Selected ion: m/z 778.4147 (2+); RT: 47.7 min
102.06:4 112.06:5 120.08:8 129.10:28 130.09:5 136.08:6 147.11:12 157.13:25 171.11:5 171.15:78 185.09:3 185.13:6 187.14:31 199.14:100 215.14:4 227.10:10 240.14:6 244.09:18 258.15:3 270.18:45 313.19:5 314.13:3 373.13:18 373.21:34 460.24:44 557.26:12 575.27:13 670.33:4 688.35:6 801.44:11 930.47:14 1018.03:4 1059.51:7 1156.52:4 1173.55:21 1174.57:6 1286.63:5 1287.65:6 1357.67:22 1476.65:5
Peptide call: VVAINEELLDSPEK
Confidence in the match: 99%
Next best: -
PTMs: none; Formula: C68H114N16O25; Calculated monoisotopic mass: 1554.8141 Da; Explained intensity: 87%; Cleavages seen: 11 of 13; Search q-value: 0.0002; Precursor neutral mass: 1554.815 Da
Marked peaks: y1 +K = 147.11, y3 +PE = 373.21, y4 +S = 460.24, y5 +D = 575.27, y6 +L = 688.35, y7 +L = 801.44, y8 +E = 930.47, y9 +E = 1059.51, y10 +N = 1173.55, y11 +I = 1286.63, y12 +A = 1357.67, b2 +VV = 199.14, b3 +A = 270.18, y1-H2O = 129.10, y1-NH3 = 130.09, y2-H2O = 258.15, y5-H2O = 557.26, y6-H2O = 670.33, y10-NH3 = 1156.52, a2 = 171.15, internal AI-CO = 157.13, internal VA = 171.11, internal SP = 185.09, internal AI = 185.13, internal PE = 227.10, internal NE = 244.09, internal SPE = 314.13, internal NEE = 373.13, imm E = 102.06

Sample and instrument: Sample details: organism: Treponema pedis; material: cell pellet. The proteins had been digested by trypsin. Instrument = Q Exactive.